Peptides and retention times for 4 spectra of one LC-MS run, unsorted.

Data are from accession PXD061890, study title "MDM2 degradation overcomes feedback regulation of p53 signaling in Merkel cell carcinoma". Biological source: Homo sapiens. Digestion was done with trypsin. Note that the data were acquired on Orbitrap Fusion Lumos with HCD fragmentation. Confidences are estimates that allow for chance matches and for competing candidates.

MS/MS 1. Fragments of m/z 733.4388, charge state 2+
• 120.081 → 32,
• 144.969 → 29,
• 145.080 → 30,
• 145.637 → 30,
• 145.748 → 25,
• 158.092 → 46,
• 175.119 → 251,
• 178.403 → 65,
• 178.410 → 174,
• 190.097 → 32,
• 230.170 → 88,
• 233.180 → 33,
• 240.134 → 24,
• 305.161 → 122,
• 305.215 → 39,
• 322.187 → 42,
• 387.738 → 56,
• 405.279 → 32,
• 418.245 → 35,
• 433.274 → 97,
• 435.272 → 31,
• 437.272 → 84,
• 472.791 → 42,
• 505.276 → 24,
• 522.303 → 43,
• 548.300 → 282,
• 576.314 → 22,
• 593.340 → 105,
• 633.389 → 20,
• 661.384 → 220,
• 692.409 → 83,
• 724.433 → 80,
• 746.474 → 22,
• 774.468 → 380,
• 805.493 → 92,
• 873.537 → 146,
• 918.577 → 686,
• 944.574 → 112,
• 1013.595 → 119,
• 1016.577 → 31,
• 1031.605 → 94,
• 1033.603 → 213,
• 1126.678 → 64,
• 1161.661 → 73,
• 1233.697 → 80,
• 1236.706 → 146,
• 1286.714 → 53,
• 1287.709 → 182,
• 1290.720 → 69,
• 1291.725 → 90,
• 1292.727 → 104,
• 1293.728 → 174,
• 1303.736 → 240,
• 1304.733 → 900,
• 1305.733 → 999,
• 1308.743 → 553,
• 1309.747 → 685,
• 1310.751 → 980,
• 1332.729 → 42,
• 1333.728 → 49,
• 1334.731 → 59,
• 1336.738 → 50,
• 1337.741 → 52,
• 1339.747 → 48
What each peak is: y1 +R (175.119); y2 +F (322.187); y3 +L (435.272); y4 +S (522.303); y5 +A (593.340); y6 +V (692.409); y7 +L (805.493); y8 +L (918.577); y9 +D (1033.603); b1 +(tmtpro)-Q (433.274); b2 +D (548.300); b3 +L (661.384); b4 +L (774.468); b5 +V (873.537); b6 +A (944.574); b7 +S (1031.605); y1-NH3 (158.092); y2-NH3 (305.161); y3-NH3 (418.245); y4-NH3 (505.276); y5-NH3 (576.314); y9-NH3 (1016.577); b7-H2O (1013.595); b8-H2O (1126.678); a1 (405.279); a3 (633.389); a4 (746.474); parent-H2O++ (724.433); imm. F (120.081); tag ion (305.215)
Candidate: (tmtpro)-QDLLVASLFR
Estimated probability: 0.99
RT: 74.1 min

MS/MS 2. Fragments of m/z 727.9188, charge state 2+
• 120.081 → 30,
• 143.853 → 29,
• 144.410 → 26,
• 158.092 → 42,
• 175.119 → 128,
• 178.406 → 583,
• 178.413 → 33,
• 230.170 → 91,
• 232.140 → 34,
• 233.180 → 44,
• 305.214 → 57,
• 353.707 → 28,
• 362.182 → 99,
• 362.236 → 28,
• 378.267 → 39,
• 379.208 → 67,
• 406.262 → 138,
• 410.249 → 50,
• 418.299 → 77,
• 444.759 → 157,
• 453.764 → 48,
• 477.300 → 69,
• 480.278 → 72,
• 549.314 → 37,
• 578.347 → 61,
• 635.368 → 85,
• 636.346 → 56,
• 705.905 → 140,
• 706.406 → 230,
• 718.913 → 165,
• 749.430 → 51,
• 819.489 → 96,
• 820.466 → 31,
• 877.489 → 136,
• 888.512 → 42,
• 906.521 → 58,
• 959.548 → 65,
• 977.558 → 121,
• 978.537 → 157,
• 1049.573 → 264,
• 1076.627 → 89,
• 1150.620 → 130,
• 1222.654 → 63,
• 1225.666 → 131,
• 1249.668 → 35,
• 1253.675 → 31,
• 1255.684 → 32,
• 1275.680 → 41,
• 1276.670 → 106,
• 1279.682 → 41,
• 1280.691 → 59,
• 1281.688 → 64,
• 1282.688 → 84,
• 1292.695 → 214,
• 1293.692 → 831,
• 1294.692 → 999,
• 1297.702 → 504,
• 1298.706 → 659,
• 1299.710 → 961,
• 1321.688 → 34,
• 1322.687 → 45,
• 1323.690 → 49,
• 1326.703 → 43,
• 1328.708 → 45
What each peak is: y1 +R (175.119); y2 +G (232.140); y3 +F (379.208); y5 +AV (549.314); y6 +S (636.346); y7 +I (749.430); y8 +A (820.466); y9 +G (877.489); y10 +T (978.537); y11 +A (1049.573); b1 +(tmtpro)-T (406.262); b2 +A (477.300); b3 +T (578.347); b4 +G (635.368); b5 +A (706.406); b6 +I (819.489); b7 +S (906.521); b8 +A (977.558); b9 +V (1076.627); y1-NH3 (158.092); y3-NH3 (362.182); b7-H2O (888.512); b8-H2O (959.548); a1 (378.267); parent-H2O++ (718.913); imm. F (120.081); tag ion (305.214)
Candidate: (tmtpro)-TATGAISAVFGR
Estimated probability: 0.99
RT: 42.9 min

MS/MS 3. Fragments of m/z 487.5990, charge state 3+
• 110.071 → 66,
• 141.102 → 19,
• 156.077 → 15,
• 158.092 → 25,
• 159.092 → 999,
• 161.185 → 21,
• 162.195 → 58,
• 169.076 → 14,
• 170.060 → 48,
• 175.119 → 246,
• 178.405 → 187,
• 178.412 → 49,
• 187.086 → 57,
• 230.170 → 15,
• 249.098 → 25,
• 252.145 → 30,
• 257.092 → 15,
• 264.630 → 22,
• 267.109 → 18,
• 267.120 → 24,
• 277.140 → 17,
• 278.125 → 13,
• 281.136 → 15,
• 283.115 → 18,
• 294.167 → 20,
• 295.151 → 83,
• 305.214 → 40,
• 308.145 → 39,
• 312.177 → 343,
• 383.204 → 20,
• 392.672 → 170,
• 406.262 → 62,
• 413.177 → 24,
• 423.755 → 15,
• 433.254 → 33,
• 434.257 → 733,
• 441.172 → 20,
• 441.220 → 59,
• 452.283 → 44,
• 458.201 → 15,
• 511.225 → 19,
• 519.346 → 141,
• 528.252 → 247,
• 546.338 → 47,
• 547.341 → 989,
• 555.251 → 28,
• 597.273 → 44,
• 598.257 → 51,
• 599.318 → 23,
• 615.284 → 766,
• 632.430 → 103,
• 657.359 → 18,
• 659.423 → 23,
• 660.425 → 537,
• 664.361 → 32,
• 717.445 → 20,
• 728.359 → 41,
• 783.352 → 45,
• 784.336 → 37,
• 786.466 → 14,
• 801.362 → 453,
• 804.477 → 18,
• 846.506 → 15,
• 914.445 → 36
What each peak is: y1 +R (175.119); y2 +H (312.177); y3 +E (441.220); y4 +S (528.252); y4++ (264.630); y5 +S (615.284); y5++ (308.145); y6 +W (801.362); y7 +L (914.445); b1 +(tmtpro)-E (434.257); b2 +L (547.341); b3 +L (660.425); b4 +W (846.506); y1-NH3 (158.092); y2-H2O (294.167); y2-NH3 (295.151); y4-NH3 (511.225); y5-H2O (597.273); y5-NH3 (598.257); y6-H2O (783.352); y6-NH3 (784.336); y6-NH3++ (392.672); a1 (406.262); a2 (519.346); a3 (632.430); EH-H2O internal (249.098); EH internal (267.109); SSEH internal (441.172); imm. H (110.071); imm. W (159.092); tag ion (305.214)
Candidate: (tmtpro)-ELLWSSEHR
Estimated probability: 0.99
RT: 20.6 min

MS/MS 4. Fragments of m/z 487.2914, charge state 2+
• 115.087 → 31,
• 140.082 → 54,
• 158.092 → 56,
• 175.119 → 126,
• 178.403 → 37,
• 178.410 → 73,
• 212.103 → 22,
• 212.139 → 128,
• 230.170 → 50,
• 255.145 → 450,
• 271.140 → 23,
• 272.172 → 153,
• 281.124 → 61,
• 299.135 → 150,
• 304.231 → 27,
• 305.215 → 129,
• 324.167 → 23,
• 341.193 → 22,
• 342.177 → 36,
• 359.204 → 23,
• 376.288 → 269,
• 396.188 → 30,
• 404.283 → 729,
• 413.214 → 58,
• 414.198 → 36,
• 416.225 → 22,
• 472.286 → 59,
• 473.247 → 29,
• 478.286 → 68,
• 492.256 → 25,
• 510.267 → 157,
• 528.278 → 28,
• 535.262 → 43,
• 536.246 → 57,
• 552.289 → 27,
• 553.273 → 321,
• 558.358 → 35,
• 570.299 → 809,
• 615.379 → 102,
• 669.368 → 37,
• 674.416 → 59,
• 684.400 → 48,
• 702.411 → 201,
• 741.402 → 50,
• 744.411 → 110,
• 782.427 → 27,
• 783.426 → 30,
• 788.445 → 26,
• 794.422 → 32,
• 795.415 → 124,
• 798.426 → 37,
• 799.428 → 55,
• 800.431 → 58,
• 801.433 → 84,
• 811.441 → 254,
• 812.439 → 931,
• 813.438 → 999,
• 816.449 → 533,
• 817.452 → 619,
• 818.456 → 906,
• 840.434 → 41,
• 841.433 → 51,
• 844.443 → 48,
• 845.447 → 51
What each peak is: y1 +R (175.119); y2 +P (272.172); y3 +S (359.204); y4 +G (416.225); y5 +G (473.247); y6 +P (570.299); b1 +(tmtpro)-V (404.283); b3 +PG (558.358); b4 +G (615.379); b5 +S (702.411); y1-NH3 (158.092); y2-NH3 (255.145); y3-H2O (341.193); y3-NH3 (342.177); y6-H2O (552.289); y6-NH3 (553.273); b5-H2O (684.400); a1 (376.288); a5 (674.416); parent-H2O++ (478.286); PGG internal (212.103); PGGS internal (299.135); PGGSP internal (396.188); tag ion (305.215)
Candidate: (tmtpro)-VPGGSPR
Estimated probability: 0.99
RT: 7.5 min